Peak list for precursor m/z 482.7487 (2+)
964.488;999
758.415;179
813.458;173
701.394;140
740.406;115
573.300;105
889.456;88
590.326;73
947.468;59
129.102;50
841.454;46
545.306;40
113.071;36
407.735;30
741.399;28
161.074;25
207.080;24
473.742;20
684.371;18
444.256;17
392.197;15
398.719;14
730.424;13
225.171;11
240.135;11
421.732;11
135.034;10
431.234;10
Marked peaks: [(207.080, "y2 +MG"), (392.197, "y4 +KG"), (444.256, "b4"), (573.300, "b5 +E"), (701.394, "b6 +K"), (758.415, "b7 +G"), (889.456, "b8 +M"), (684.371, "b6-17"), (740.406, "b7-18"), (545.306, "a5"), (730.424, "a7"), (473.742, "precursor-18^2+"), (964.488, "precursor")]
Putative peptide: RLSSEKGMG
Posterior probability: 99%
Calculated mass: 963.4808 Da
Error: +2.2 ppm
Share of listed intensity explained: 75%
Source protein: Poly(rC)-binding protein 1 (PCBP1, Q15365)
Location: 346-354
Taxon: Homo sapiens

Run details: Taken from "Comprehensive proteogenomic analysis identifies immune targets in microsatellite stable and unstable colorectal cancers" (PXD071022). The sample was sourced from Homo sapiens. Recorded for this sample: material: primary tumor tissue (sigmoid colon); clinical group: colon adenocarcinoma; extract: HLA class I peptides (W6/32 immunoprecipitation). These are peptides measured without any protease digest. Recorded on Orbitrap Ascend.